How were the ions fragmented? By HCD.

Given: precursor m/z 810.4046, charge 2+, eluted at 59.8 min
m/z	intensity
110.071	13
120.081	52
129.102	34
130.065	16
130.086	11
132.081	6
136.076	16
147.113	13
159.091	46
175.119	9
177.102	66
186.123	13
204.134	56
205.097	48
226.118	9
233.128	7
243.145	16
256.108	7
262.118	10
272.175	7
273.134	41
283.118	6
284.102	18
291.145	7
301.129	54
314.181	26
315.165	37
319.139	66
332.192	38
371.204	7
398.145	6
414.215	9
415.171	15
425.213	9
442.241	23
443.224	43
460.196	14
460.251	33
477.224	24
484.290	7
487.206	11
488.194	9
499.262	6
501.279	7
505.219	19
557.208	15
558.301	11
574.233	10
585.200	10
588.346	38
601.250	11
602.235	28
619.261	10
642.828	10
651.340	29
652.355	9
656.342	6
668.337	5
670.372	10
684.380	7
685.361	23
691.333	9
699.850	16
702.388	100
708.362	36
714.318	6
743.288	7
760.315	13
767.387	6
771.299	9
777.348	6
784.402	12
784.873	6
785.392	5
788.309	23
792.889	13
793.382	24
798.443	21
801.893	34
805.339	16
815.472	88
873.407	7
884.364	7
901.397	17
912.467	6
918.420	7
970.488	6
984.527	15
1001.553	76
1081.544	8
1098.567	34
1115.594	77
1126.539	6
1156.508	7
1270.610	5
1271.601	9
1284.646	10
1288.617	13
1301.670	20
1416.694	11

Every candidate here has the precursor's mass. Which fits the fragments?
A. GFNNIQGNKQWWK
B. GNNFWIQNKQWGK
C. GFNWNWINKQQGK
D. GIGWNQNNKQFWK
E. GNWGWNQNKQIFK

Option C.

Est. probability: 99%
What each peak is:
702.388 y6
815.472 y7
1115.594 y9
1001.553 y8
177.102 a2
319.139 b3
204.134 y2
301.129 b3-H2O
120.081 imm. F
205.097 b2
159.091 imm. W
443.224 y4-NH3
588.346 y5
332.192 y3
315.165 y3-NH3
708.362 y11(2+)
801.893 prec-NH3(2+)
1098.567 y9-NH3
129.102 y1-H2O
460.251 y4
651.340 y10(2+)
602.235 b5-NH3
314.181 y3-H2O
477.224 a4
685.361 y6-NH3
788.309 b6-NH3
442.241 y4-H2O
798.443 y7-NH3
1301.670 y10
505.219 b4
901.397 b7-NH3
805.339 b6
243.145 internal NK
984.527 y8-NH3
415.171 internal NWN
147.113 y1
1288.617 b10
186.123 y2-H2O
558.301 y9(2+)
487.206 b4-H2O
601.250 b5-H2O
130.086 y1-NH3
642.828 y10-NH3(2+)
262.118 internal FN
1284.646 y10-NH3
619.261 b5
414.215 internal NWI
1271.601 b10-NH3
488.194 b4-NH3
291.145 a3
371.204 internal NKQ
484.290 internal INKQ
918.420 b7
501.279 y8(2+)
777.348 a6
499.262 internal NKQQ
1270.610 b10-H2O